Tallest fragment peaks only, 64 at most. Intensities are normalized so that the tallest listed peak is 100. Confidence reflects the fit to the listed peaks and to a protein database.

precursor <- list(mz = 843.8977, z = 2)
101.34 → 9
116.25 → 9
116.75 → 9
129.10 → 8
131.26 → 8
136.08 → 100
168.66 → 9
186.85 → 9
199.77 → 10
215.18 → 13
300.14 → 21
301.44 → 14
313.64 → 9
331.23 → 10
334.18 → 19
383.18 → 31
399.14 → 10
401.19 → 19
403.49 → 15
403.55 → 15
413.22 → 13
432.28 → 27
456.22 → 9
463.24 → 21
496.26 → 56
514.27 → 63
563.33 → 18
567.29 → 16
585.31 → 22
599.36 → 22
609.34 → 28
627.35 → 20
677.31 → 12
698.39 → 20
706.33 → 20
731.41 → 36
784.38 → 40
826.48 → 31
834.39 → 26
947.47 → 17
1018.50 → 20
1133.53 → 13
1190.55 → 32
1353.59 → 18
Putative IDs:
#1 LGYYGDALQQDC(cam)RK [0.99]
Error: -1.4 ppm
Marked peaks: 136.08 is immonium Y, 1190.55 is y10+, 834.39 is y6+, 463.24 is y3+, 1018.50 is y8+, 706.33 is y5+, 334.18 is b3+, 947.47 is y7+, 1133.53 is y9+, 677.31 is y11++, 129.10 is y1-H2O+

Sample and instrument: The sample was sourced from Sus scrofa domesticus. The proteins were cleaved with trypsin. Fragmentation was carried out by HCD, with Q Exactive HF as the instrument.